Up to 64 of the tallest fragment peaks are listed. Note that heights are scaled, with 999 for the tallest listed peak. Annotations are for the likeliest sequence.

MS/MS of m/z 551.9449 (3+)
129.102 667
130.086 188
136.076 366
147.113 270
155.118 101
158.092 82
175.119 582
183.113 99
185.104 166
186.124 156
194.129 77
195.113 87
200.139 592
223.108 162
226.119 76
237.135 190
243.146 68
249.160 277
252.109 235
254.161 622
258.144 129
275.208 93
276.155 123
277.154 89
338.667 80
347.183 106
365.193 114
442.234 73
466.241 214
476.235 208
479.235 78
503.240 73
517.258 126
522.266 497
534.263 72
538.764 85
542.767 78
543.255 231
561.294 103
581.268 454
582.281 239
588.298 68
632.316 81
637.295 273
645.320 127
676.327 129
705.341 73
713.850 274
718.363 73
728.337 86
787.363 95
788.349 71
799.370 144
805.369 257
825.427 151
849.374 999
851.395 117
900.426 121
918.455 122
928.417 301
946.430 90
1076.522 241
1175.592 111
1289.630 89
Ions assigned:
147.113,y1
276.155,y2
561.294,y4
676.327,y5
338.667,y5(2+)
805.369,y6
918.455,y7
1076.522,y9
538.764,y9(2+)
1175.592,y10
588.298,y10(2+)
1289.630,y11
645.320,y11(2+)
713.850,y12(2+)
476.235,y12(3+)
365.193,b3
479.235,b4
129.102,y1-18
130.086,y1-17
258.144,y2-18
787.363,y6-18
788.349,y6-17
705.341,y12-17(2+)
347.183,b3-18
718.363,b7-18
200.139,a2
Candidate: NIHNVGTLEDREEK, probability 99%
Modifications: none; Elemental formula: C68H112N22O26; Monoisotopic mass: 1652.8118 Da; Precursor mass error: +0.6 ppm; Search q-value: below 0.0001; Protein: Oligopeptide/dipeptide ABC transporter, ATP-binding protein (Ferpe_1458, H9UDD4); Location: 122-135

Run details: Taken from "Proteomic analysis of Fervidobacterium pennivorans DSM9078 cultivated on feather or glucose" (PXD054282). Species sampled: Fervidobacterium pennivorans DSM 9078. Experimental condition: strain: DSM 9078; genome: CP003260. The protease here was trypsin. The measurements were made on Orbitrap Exploris 480.